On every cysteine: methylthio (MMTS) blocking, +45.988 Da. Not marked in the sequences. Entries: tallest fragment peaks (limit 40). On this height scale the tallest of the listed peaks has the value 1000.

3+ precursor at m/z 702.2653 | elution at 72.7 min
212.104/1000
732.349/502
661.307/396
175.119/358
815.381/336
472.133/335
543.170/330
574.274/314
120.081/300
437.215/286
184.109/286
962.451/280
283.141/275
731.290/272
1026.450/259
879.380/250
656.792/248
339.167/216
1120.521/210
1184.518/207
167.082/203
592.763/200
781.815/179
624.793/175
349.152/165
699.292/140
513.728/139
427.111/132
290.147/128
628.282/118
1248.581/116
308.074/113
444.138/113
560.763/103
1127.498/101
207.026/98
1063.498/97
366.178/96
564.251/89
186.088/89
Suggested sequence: (-18.01)-ECPNATCGAGTFM(+15.99)ASHFDR (confidence 75%)
Precursor neutral mass: 2103.774 Da
Labelled peaks:
ion	m/z
Imm-F	120.081
y1	175.119
PN-CO internal	184.109
NA internal	186.088
CG internal	207.026
PN internal	212.104
PNA internal	283.141
y2	290.147
TCG internal	308.074
y3	437.215
a4	444.138
b4	472.133
y8^2	513.728
b5	543.170
y10-CH4SO^2	560.763
y9^2	564.251
y4	574.274
y10^2	592.763
y12-CH4SO^2	624.793
y11^2	628.282
y12^2	656.792
y5	661.307
y13-CH4SO^2	699.292
y13^2	731.290
y6	732.349
y14^2	781.815
y7-CH4SO	815.381
y7	879.380
y8-CH4SO	962.451
y8	1026.450
y9-CH4SO	1063.498
y10-CH4SO	1120.521
y9	1127.498
y10	1184.518
y12-CH4SO	1248.581

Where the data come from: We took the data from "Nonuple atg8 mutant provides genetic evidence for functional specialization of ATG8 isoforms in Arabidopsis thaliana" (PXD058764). Material from Arabidopsis thaliana was analysed. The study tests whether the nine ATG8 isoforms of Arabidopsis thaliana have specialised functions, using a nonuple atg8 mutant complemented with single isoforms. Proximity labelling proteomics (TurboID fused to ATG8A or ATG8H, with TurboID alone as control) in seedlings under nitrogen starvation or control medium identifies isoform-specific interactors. Conditions of this sample: strain: Col-0; material: seedlings, 7-day-old; extract: streptavidin pull-down of biotinylated proteins, on-bead trypsin digest. Protein digestion was performed with trypsin. Acquired on Orbitrap Exploris 480 with HCD.